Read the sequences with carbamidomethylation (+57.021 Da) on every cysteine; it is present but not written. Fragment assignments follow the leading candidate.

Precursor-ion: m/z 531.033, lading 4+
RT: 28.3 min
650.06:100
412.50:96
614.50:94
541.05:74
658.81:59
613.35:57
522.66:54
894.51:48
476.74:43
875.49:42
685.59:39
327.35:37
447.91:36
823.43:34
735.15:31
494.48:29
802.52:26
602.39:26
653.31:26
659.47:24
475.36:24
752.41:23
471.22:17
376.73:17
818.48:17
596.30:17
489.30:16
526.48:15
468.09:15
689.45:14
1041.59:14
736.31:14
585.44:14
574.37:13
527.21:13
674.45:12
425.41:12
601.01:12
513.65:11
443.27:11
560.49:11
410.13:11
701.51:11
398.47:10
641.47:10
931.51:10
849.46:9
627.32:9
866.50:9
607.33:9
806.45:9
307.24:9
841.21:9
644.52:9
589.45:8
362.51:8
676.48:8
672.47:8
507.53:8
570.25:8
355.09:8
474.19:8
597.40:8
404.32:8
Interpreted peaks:
- 613.35: y5
- 307.24: y5²⁺
- 476.74: y8²⁺ +EPL
- 541.05: y9²⁺ +Q
- 614.50: y10²⁺ +F
- 685.59: y12²⁺ +AA
- 735.15: y13²⁺ +V
- 841.21: y15²⁺ +PD
- 658.81: y17³⁺ +HR
- 653.31: b5
- 327.35: b5²⁺
- 752.41: b6 +V
- 376.73: b6²⁺
- 894.51: b8 +AA
- 447.91: b8²⁺
- 1041.59: b9 +F
- 585.44: b10²⁺ +Q
- 596.30: y5-NH3
- 689.45: b12-H2O²⁺
- 866.50: a8
- 412.50: b7²⁺ or y7²⁺
- 650.06: y11²⁺ or b11²⁺
- 806.45: y7-NH3 or b7-NH3
- 823.43: b7 or y7
- 597.40: y5-NH3 isotope
Putative peptide: FHRPDVAAFQEPLPGQRR, probability 0.99
Mods: none | Elemental formula: C95H145N31O25 | Theoretical neutral mass: 2120.1028 Da | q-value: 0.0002 | Stretches of unproven order: H2-R3, P4-D5, E11-L13, P14-R18

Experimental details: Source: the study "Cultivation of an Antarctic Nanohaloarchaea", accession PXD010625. Experimental condition: run type: fraction series; organism: Candidatus Nanohaloarchaeum antarcticus with Halorubrum lacusprofundi (enrichment co-culture); material: cells (whole cell protein extract); extract: SDS-PAGE gel slice, in-gel trypsin digest; fraction: gel slice below 52 kDa. Cleavage enzyme: trypsin. Acquisition was done on Orbitrap Fusion Lumos. Low-resolution MS/MS; allow 0.5 m/z on fragment masses.